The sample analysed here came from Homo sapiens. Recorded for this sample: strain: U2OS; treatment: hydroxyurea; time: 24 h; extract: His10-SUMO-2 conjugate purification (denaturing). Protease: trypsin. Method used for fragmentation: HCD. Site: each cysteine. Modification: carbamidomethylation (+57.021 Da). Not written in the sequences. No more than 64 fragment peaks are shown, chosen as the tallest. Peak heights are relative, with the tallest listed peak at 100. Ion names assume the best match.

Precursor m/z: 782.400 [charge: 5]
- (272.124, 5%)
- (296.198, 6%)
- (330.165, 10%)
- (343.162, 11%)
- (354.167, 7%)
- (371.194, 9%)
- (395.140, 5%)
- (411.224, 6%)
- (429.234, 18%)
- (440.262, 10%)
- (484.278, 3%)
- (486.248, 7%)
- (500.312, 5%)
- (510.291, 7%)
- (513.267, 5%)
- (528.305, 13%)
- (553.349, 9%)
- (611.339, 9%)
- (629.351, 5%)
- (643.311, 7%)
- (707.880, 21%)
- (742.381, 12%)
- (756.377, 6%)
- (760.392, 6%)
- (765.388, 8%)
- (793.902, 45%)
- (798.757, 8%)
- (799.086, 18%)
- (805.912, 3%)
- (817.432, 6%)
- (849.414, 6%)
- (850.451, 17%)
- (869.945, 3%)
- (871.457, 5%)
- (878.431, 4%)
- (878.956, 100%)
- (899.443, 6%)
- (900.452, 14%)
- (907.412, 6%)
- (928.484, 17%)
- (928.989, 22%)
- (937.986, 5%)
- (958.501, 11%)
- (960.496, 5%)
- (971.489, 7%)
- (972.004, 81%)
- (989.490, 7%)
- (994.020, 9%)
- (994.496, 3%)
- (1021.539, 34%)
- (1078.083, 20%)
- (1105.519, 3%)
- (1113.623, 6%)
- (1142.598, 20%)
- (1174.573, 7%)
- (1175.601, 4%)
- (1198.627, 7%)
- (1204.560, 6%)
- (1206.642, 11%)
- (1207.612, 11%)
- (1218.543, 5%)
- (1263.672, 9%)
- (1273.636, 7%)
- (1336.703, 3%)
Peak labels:
- 440.262: y4
- 553.349: y5 +L
- 707.880: y13^2
- 765.388: y14^2 +D
- 793.902: y15^2 +G
- 850.451: y16^2 +L
- 878.956: y17^2 +G
- 928.484: y18^2 +V
- 972.004: y19^2 +S
- 1021.539: y20^2 +V
- 1078.083: y21^2 +L
- 1142.598: y22^2 +E
- 1206.642: y23^2 +Q
- 1336.703: y25^2 +FL
- 429.234: b4
- 528.305: b5 +V
- 629.351: b6 +T
- 760.392: b7 +M
- 989.490: b10 +GTA
- 756.377: y14-H2O^2
- 869.945: y17-H2O^2
- 296.198: b3-H2O
- 411.224: b4-H2O
- 510.291: b5-H2O
- 611.339: b6-H2O
- 742.381: b7-H2O
- 900.452: b9-H2O
- 971.489: b10-H2O
- 1218.543: b12-H2O
- 500.312: a5
- 330.165: internal TLD
- 343.162: internal GLGD
- 371.194: internal LQE
- 395.140: internal CSF
- 484.278: internal LQEL
- 928.989: y18^2 M+1
Peptide call: VTLDVTMGTACSFLQELVSVGLGDSRTGEMTVLGHVK
P(correct): 99%
Could also be: none in contention
Monoisotopic mass: 3906.9529 Da
Matched intensity: 76%
Bond coverage: 19 of 36
Protein: DNA-directed RNA polymerase III subunit RPC4 (POLR3D, P05423)
Protein positions: 344-380
Taxon: Homo sapiens
Order not fixed by the main ion series: V1-D4, G8-A10, C11-S12, F13-L14, S25-V32, G34-K37